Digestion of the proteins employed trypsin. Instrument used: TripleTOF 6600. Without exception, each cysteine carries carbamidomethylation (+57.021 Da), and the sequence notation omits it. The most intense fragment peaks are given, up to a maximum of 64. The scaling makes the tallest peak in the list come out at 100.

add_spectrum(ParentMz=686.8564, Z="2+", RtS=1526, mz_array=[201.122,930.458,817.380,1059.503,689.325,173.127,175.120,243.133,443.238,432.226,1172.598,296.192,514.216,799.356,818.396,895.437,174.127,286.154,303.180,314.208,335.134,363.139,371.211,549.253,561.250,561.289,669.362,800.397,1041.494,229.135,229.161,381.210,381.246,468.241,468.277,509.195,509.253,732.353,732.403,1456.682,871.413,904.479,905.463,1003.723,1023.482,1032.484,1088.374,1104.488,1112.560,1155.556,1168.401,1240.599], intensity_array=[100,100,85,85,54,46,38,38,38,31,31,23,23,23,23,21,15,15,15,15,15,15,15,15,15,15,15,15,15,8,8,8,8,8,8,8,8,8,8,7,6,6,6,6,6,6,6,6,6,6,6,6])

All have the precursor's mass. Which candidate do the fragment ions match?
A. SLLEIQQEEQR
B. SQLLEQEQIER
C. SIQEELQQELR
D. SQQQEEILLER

Choice A (SLLEIQQEEQR). b and y ions with a match: 10 for A, 1 for B, 3 for C and 1 for D.

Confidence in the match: confident, 99%
Peak labels: b2 at 201.122 | y7 at 930.458 | y6 at 817.380 | y8 at 1059.503 | y5 at 689.325 | a2 at 173.127 | y1 at 175.120 | int(LE) at 243.133 | y3 at 432.226 | y9 at 1172.598 | b3-H2O at 296.192 | y6-H2O at 799.356 | y2-NH3 at 286.154 | y2 at 303.180 | b3 at 314.208 | y8-H2O at 1041.494 | y9-NH3 at 1155.556